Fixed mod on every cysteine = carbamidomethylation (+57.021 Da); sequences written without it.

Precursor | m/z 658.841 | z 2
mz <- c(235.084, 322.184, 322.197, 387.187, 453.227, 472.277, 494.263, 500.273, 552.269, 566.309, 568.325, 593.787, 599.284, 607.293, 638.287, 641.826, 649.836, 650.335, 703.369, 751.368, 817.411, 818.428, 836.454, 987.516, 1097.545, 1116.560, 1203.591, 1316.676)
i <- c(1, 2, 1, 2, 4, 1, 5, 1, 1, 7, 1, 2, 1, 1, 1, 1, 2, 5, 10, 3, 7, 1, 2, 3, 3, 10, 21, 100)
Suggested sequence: LSEGLNHLMFR (0.99)
Chemical formula: C58H93N17O16S | Calculated monoisotopic mass: 1315.6707 Da | Share of listed intensity explained: 90% | Protein match: Chromatin structure-remodeling complex subunit RSC4 (RSC4, Q02206) | Neutral mass: 1315.667 Da
Fragment ions: y_2+ 322.184, b_4+ 387.187, y_3+ 453.227, a_5+ 472.277, y_8++ 494.263, b_5+ 500.273, y_4+ 566.309, y_10-NH3++ 593.787, precursor-H2O++ 649.836, y_5+ 703.369, b_7+ 751.368, y_6+ 817.411, y_8+ 987.516, y_9+ 1116.560, y_10+ 1203.591, precursor+ 1316.676

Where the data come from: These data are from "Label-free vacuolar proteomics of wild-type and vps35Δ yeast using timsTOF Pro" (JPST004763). Sample from Saccharomyces cerevisiae. Sample conditions: strain: BY4741; material: isolated vacuoles; genotype: vps35 deletion; time: stationary phase. enzyme=trypsin. Spectra were acquired on timsTOF Pro.